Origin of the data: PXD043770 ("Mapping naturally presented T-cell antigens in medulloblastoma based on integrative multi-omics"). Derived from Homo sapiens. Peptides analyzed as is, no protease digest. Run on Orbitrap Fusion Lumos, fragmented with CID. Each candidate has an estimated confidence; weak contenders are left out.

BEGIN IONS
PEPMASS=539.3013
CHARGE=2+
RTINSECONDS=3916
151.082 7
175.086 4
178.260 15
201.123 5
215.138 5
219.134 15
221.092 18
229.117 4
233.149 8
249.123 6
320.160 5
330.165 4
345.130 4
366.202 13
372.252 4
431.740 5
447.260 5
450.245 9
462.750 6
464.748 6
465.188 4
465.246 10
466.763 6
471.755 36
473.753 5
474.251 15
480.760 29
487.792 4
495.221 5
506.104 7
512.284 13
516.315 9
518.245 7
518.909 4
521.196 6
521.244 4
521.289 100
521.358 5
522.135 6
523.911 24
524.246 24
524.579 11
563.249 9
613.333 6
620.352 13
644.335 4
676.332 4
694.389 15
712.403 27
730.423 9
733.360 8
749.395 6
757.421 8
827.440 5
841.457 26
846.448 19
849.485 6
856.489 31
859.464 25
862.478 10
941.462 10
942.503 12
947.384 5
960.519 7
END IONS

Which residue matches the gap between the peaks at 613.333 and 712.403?
The separation is 99.070, consistent with valine (V) at residue mass 99.068.

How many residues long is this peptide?
Its length is 9 residues.

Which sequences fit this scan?
1. EVIRDVFTV	99%

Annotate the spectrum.
219.134 y2
366.202 y3
849.485 y7
229.117 b2
613.333 b5
712.403 b6
859.464 b7
960.519 b8
480.760 b8²⁺
447.260 y4-H2O
694.389 b6-H2O
841.457 b7-H2O
942.503 b8-H2O
471.755 b8-H2O²⁺
201.123 a2
Probable co-eluting peptide: LTLEGIRQF, charge 2, m/z 538.81; its peaks: b2 215.138, y3 450.245, y5 620.352, y6 749.395, y7 862.478